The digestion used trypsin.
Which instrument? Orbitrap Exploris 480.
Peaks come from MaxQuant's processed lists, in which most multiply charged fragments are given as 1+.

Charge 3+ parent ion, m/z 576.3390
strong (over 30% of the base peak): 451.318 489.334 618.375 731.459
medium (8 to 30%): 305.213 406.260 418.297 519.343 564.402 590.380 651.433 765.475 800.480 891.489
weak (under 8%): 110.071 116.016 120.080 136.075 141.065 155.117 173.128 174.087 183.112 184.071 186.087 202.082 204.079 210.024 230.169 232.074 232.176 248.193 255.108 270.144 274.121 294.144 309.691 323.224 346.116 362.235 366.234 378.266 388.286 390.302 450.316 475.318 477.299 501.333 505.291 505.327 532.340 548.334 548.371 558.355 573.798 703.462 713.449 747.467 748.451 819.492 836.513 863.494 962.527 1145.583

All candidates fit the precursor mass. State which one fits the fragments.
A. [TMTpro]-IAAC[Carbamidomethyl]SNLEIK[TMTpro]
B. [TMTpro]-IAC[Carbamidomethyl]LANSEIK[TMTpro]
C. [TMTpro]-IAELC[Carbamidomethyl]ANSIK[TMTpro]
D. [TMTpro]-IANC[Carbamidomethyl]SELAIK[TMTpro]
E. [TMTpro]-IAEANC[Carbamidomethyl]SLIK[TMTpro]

Answer: C

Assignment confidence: 0.99
Labelled peaks: {"174.087": "internal NS-CO", "184.071": "internal NS-H2O", "186.087": "internal AN", "202.082": "internal NS", "204.079": "internal C[Carbamidomethyl]A-CO", "232.074": "internal C[Carbamidomethyl]A", "274.121": "internal LC[Carbamidomethyl]", "305.213": "cleaved tag", "346.116": "internal C[Carbamidomethyl]AN", "390.302": "a(1)", "418.297": "b(1)", "451.318": "y(1)", "489.334": "b(2)", "564.402": "y(2)", "590.380": "a(3)", "618.375": "b(3)", "651.433": "y(3)", "703.462": "a(4)", "713.449": "b(4)-H2O", "731.459": "b(4)", "747.467": "y(4)-H2O", "748.451": "y(4)-NH3", "765.475": "y(4)", "819.492": "y(5)-NH3", "836.513": "y(5)", "863.494": "a(5)", "891.489": "b(5)", "962.527": "b(6)", "1145.583": "b(8)-H2O"}